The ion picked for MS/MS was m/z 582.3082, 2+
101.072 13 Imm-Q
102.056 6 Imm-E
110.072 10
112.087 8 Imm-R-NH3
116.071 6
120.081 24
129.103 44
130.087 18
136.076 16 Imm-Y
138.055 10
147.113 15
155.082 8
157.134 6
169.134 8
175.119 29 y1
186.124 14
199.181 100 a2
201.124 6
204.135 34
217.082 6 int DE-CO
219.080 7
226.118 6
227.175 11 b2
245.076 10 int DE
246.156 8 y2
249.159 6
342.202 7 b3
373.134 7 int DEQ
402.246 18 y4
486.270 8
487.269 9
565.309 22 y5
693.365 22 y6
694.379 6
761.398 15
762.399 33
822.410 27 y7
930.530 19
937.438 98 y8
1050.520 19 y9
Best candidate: IIDEQYGVAR
Confidence in the match: very strong, 99%
Modifications: none
Molecular formula: C51H82N14O17
Calculated mass: 1162.5982 Da
Precursor error: +3.1 ppm
Intensity explained: 58%
Taxon: Bordetella bronchiseptica
Residues the ladder does not order: G7-V8

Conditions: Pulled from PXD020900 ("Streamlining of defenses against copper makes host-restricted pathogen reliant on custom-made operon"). This sample is of Bordetella bronchiseptica origin. Conditions of this sample: material: cells; medium: Stainer-Scholte medium. Cleavage enzyme: trypsin. The spectra were recorded on Q Exactive.